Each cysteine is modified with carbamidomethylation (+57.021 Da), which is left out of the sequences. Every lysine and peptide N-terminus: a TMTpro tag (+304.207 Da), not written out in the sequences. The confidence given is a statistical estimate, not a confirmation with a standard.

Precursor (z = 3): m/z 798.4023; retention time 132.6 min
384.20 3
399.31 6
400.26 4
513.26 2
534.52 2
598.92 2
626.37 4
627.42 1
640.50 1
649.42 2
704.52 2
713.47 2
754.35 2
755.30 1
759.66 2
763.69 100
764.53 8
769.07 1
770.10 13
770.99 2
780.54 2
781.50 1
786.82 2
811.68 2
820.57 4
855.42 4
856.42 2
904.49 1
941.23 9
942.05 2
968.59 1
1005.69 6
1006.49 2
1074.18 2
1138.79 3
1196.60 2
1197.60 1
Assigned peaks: 384.20 y3 +HEV; 513.26 y4 +E; 626.37 y5 +I; 754.35 y6 +Q; 855.42 y7 +T; 904.49 b5; 1196.60 b7 +YE; 713.47 b9²⁺ +TQ; 770.10 b10²⁺ +I; 820.57 b11²⁺ +T; 941.23 b13²⁺ +QI; 1005.69 b14²⁺ +E; 1138.79 b16²⁺ +HE; 627.42 y5 M+1; 755.30 y6 M+1; 856.42 y7 M+1
Leading candidate: DIENQYETQITQIEHEV (probable)
Modifications: only the fixed ones | Elemental formula: C97[13C]7H162N24[15N]2O38 | Precursor mass error: +5.5 ppm | Explained intensity: 29% | Bond coverage: 9 of 16 | Observed mass: 2392.185 Da

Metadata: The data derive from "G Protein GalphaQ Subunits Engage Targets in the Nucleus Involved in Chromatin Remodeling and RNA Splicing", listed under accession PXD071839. The sample comes from Homo sapiens. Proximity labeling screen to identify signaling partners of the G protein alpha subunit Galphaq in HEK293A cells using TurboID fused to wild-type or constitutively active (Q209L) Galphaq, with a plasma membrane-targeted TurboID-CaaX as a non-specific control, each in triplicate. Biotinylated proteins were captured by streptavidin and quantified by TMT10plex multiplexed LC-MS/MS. Conditions of this sample: strain: HEK293A; material: cells; extract: streptavidin pulldown of biotinylated proteins; multiplexed conditions: Galphaq(Q209L)-TurboID, Galphaq(wild type)-TurboID, TurboID-CaaX control. Protease: trypsin. Data were collected with CID fragmentation on Orbitrap Fusion. The fragment scans are low resolution (about ±0.5 m/z).